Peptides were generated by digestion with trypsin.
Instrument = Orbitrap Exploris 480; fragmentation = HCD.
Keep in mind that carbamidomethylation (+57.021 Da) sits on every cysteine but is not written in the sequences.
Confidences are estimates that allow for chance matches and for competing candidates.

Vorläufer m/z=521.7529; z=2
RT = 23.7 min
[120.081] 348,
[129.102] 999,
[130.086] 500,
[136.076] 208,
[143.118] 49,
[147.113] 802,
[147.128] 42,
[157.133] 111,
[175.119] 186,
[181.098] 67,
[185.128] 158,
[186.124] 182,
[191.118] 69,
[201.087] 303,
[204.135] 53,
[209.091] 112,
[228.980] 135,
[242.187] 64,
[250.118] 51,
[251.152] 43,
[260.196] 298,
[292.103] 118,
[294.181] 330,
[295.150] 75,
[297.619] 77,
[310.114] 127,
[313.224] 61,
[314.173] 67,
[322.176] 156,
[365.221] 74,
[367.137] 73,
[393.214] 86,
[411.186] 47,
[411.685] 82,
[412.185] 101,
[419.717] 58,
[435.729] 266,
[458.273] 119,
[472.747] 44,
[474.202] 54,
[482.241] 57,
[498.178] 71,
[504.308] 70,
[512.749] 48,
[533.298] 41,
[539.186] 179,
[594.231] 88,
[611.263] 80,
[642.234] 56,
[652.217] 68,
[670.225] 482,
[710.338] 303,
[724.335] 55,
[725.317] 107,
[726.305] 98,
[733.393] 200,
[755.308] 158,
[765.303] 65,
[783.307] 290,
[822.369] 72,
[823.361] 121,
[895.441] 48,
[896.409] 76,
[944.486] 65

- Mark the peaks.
  y1 147.113 | y2 260.196 | y7 733.393 | y8++ 435.729 | b3 310.114 | b4 367.137 | b6 539.186 | b7 670.225 | b8 783.307 | y1-H2O 129.102 | y1-NH3 130.086 | y2-H2O 242.187 | b3-H2O 292.103 | b7-H2O 652.217 | b8-H2O 765.303 | a7 642.234 | prec-H2O++ 512.749

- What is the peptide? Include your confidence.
  GDHGGDMILK (99%)